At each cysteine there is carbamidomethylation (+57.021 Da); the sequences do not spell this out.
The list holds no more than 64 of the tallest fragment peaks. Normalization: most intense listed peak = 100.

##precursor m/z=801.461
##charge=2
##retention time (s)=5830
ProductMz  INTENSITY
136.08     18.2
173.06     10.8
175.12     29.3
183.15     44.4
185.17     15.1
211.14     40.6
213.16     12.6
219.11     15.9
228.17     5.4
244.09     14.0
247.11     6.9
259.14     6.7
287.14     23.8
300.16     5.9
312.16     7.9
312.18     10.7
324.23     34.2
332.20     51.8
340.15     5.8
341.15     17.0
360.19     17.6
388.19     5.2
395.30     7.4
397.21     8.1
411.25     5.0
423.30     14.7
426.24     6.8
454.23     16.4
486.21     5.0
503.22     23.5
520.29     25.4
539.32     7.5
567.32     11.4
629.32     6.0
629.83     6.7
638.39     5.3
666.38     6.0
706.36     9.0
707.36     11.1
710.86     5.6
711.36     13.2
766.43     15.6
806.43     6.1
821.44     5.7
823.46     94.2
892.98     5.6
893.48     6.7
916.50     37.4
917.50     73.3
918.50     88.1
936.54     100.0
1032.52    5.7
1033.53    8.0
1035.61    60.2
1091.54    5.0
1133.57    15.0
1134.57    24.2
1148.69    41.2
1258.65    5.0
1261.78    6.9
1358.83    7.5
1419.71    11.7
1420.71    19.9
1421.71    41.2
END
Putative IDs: {"DGAPILVLGGNALVHR": "99%"}
Mods: none | Formula: C71H120N22O20 | Intensity explained: 41% | Bond coverage: 11 of 15 | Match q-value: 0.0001 | From protein: Uncharacterized protein (HMPREF0397_0071, D5RA36) | Taxon: Fusobacterium nucleatum | Stretches of unproven order: D1-G2, G10-L13
Peak assignments:
- 175.12: y1
- 312.18: y2
- 411.25: y3
- 766.43: y7
- 823.46: y8
- 936.54: y9
- 1035.61: y10
- 1148.69: y11
- 1261.78: y12
- 1358.83: y13
- 173.06: b2
- 244.09: b3
- 341.15: b4
- 454.23: b5
- 567.32: b6
- 666.38: b7
- 806.43: y8-NH3
- 426.24: a5
- 539.32: a6
- 638.39: a7
- 324.23: int. PIL
- 423.30: int. PILV

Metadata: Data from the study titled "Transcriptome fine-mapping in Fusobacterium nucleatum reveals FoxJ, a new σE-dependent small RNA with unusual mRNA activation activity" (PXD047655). The origin of the sample is Fusobacterium nucleatum subsp. nucleatum ATCC 23726. Protein digestion was performed with trypsin. Acquired on Orbitrap Fusion with HCD.